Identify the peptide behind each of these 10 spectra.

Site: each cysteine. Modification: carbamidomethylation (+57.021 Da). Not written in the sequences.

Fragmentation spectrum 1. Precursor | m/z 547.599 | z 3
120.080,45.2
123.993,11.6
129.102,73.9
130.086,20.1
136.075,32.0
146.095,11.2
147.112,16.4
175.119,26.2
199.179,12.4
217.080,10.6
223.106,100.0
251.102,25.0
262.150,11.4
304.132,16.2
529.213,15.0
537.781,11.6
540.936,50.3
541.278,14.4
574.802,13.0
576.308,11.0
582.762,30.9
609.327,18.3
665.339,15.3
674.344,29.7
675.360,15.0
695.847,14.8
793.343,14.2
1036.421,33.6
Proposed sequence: SYLLKNEECEVEK (probable, 90%)
Backbone bonds with an ion: 5 of 12
Taxon: Caenorhabditis elegans
Fragment annotation:
ion	m/z
y1 +K	147.112
y6	793.343
y8 +NE	1036.421
y9^2+ +K	582.762
y11^2+ +LL	695.847
b2 +SY	251.102
y1-H2O	129.102
y1-NH3	130.086
a2	223.106
imm(Y)	136.075

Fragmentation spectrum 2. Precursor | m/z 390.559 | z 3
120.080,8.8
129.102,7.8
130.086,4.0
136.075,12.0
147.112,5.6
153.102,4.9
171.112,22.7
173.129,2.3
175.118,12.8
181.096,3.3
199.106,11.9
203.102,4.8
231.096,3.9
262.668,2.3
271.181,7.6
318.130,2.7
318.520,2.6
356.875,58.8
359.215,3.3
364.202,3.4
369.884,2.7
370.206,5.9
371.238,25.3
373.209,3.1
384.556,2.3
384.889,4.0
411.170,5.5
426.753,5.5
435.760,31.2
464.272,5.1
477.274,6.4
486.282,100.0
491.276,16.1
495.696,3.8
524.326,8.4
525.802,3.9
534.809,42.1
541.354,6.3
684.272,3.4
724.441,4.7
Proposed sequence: TPTESLPLRR (secure, 99%)
Backbone bonds with an ion: 6 of 9
Taxon: Caenorhabditis elegans
Fragment annotation:
ion	m/z
y1 +R	175.118
y4 +PLR	541.354
y4^2+	271.181
y6^2+ +SL	371.238
y7^2+ +E	435.760
y8^2+ +T	486.282
y9^2+ +P	534.809
y9^3+	356.875
b2 +TP	199.106
y4-NH3	524.326
y4-NH3^2+	262.668
y6-NH3	724.441
y7-H2O^2+	426.753
y8-H2O^2+	477.274
y9-H2O^2+	525.802
b2-H2O	181.096
a2	171.112
p-H2O^3+	384.556
int(TE-CO)	203.102
int(TE)	231.096
int(TES)	318.130

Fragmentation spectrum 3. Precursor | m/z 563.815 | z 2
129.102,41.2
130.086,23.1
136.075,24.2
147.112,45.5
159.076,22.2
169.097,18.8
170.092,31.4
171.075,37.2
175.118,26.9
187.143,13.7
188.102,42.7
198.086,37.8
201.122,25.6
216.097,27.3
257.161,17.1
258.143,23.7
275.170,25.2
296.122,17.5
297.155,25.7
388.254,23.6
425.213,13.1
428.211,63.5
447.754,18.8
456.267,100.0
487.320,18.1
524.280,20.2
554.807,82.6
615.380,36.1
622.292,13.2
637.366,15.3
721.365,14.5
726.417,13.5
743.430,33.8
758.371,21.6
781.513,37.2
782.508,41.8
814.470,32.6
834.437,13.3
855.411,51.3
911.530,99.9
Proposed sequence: QSPAQQVIQK (secure, 99%)
Backbone bonds with an ion: 8 of 9
Taxon: Caenorhabditis elegans
Fragment annotation:
ion	m/z
y1 +K	147.112
y2 +Q	275.170
y3 +I	388.254
y4 +V	487.320
y5 +Q	615.380
y6 +Q	743.430
y7 +A	814.470
y8 +P	911.530
y8^2+	456.267
b2 +QS	216.097
y1-H2O	129.102
y1-NH3	130.086
y2-H2O	257.161
y2-NH3	258.143
y6-NH3	726.417
y8-NH3^2+	447.754
b2-H2O	198.086
b3-NH3	296.122
b6-H2O	622.292
b7-H2O	721.365
b8-H2O	834.437
a2	188.102
p-H2O^2+	554.807
int(PA)	169.097
int(PAQ)	297.155
int(PAQQ)	425.213
int(PAQQV)	524.280
int(PAQQVI)	637.366

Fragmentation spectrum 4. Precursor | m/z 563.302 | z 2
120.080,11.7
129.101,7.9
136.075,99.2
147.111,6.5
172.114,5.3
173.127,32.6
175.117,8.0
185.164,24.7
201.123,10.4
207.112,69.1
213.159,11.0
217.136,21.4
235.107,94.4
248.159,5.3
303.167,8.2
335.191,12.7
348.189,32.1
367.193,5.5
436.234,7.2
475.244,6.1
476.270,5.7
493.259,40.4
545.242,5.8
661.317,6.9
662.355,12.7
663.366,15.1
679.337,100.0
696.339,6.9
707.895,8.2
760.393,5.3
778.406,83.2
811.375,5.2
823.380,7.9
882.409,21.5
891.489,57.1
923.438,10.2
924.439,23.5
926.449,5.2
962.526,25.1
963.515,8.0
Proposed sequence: YAIVWGTSTK (secure, 99%)
Backbone bonds with an ion: 9 of 9
Taxon: Caenorhabditis elegans
Fragment annotation:
ion	m/z
y1 +K	147.111
y2 +T	248.159
y3 +S	335.191
y4 +T	436.234
y5 +G	493.259
y6 +W	679.337
y7 +V	778.406
y8 +I	891.489
y9 +A	962.526
b2 +YA	235.107
b3 +I	348.189
y1-H2O	129.101
y5-H2O	475.244
y7-H2O	760.393
a2	207.112
int(IV-CO)	185.164
int(IV)	213.159
imm(Y)	136.075

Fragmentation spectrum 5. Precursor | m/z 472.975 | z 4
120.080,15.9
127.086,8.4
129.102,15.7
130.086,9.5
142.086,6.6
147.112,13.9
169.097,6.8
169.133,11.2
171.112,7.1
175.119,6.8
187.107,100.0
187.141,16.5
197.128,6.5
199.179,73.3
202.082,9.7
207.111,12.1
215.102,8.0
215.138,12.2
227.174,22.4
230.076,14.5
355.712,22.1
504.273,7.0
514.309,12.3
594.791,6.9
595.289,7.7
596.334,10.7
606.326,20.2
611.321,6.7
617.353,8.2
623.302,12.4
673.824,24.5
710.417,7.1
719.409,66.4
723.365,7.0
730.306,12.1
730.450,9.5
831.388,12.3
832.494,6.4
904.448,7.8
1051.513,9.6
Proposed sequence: DVNDVTGHFFHDLSGTK (secure, 99%)
Backbone bonds with an ion: 8 of 16
Taxon: Caenorhabditis elegans
Fragment annotation:
ion	m/z
y1 +K	147.112
y8	904.448
y9 +F	1051.513
y10^2+ +H	594.791
y11^2+ +G	623.302
y12^2+ +T	673.824
y13^2+ +V	723.365
b2 +DV	215.102
y1-H2O	129.102
y1-NH3	130.086
a2	187.107
imm(F)	120.080
y10^2+ M+1	595.289

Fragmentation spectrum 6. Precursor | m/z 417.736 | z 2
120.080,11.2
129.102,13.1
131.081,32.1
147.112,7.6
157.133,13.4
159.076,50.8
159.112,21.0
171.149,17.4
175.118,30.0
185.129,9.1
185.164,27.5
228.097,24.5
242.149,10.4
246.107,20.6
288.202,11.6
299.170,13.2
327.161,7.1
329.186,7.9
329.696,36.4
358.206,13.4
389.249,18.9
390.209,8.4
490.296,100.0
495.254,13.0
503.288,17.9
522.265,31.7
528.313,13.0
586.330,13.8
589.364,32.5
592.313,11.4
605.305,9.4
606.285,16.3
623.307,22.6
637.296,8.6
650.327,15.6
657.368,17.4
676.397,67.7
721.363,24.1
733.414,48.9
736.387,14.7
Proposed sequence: TGSVTTLR (secure, 99%)
Backbone bonds with an ion: 7 of 7
Taxon: Caenorhabditis elegans
Fragment annotation:
ion	m/z
y1 +R	175.118
y2 +L	288.202
y3 +T	389.249
y4 +T	490.296
y5 +V	589.364
y6 +S	676.397
y7 +G	733.414
b2 +TG	159.076
b3 +S	246.107
y6-H2O^2+	329.696
y7-H2O^2+	358.206
b3-H2O	228.097
a2	131.081

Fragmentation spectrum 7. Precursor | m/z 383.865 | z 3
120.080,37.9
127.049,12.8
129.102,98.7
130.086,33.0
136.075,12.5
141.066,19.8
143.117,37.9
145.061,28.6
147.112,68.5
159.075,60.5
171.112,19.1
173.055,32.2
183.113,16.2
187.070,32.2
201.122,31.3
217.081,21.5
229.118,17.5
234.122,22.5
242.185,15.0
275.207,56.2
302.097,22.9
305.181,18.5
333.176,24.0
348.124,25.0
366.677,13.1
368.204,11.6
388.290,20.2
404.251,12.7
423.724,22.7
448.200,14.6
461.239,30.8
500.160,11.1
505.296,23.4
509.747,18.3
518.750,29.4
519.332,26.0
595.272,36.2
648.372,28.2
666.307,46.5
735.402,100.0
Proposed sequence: IDGESEMIKK (secure, 99%)
Backbone bonds with an ion: 8 of 9
Taxon: Caenorhabditis elegans
Fragment annotation:
ion	m/z
y1 +K	147.112
y2 +K	275.207
y3 +I	388.290
y4 +M	519.332
y5 +E	648.372
y6 +S	735.402
y6^2+	368.204
y8^2+ +GE	461.239
y9^2+ +D	518.750
b2 +ID	229.118
y1-H2O	129.102
y1-NH3	130.086
y7-H2O^2+	423.724
y9-H2O^2+	509.747
a2	201.122
int(DG-CO)	145.061
int(GE-CO)	159.075
int(DG)	173.055
int(GE)	187.070
int(ES)	217.081
int(IK)	242.185
int(DGE)	302.097
int(SEM)	348.124

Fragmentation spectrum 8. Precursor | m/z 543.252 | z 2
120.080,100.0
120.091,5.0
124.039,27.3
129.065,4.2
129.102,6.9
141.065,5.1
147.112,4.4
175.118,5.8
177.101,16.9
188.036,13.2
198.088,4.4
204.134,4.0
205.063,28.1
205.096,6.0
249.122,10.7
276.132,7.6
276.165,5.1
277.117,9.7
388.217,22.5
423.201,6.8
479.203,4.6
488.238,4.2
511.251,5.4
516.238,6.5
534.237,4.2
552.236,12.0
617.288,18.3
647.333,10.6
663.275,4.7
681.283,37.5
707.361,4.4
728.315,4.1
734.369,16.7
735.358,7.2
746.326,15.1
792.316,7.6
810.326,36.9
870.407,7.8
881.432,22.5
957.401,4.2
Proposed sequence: GM(+15.99)FSASTPSGK (secure, 99%)
Backbone bonds with an ion: 6 of 10
Taxon: Caenorhabditis elegans
Fragment annotation:
ion	m/z
y1 +K	147.112
y2 +G	204.134
y4 +PS	388.217
y7 +AST	647.333
y8 +S	734.369
y9 +F	881.432
b2 +GM(+15.99)	205.063
y1-H2O	129.102
b2-CH4SO	141.065
p-CH4SO^2+	511.251
p-H2O^2+	534.237
imm(F)	120.080

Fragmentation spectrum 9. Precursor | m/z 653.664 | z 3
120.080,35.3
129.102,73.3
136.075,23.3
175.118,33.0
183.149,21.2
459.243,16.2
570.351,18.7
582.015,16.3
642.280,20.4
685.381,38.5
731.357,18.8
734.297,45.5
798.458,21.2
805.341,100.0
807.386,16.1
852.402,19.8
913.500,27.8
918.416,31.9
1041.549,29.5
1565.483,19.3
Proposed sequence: KQTVIDLDQLACDFHR (secure, 99%)
Backbone bonds with an ion: 9 of 15
Taxon: Caenorhabditis elegans
Fragment annotation:
ion	m/z
y1 +R	175.118
y3 +FH	459.243
y5 +CD	734.297
y6 +A	805.341
y7 +L	918.416
b5	570.351
b6 +D	685.381
b7 +L	798.458
b8 +D	913.500
b9 +Q	1041.549
b2-H2O^2+	120.080

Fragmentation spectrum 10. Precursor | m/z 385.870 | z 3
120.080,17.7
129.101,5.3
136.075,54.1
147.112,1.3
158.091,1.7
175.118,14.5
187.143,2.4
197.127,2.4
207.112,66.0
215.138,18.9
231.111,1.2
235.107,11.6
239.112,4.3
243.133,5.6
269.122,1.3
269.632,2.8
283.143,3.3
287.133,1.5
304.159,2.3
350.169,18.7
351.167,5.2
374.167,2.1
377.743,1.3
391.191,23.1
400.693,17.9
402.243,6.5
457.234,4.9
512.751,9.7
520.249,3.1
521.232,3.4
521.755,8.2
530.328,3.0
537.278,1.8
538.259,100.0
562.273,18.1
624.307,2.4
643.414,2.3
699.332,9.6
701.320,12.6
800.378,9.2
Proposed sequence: IEITHCGAVR (secure, 99%)
Backbone bonds with an ion: 7 of 9
Taxon: Caenorhabditis elegans
Fragment annotation:
ion	m/z
y1 +R	175.118
y4 +GAV	402.243
y5 +C	562.273
y6 +H	699.332
y6^2+	350.169
y7 +T	800.378
y7^2+	400.693
y8^2+ +I	457.234
y9^2+ +E	521.755
b2 +IE	243.133
y1-NH3	158.091
y9-H2O^2+	512.751
a2	215.138

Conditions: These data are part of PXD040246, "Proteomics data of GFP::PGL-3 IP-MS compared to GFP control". Sampled organism(s): Caenorhabditis elegans. Proteolysis: trypsin. Acquired on Orbitrap Exploris 480 with HCD.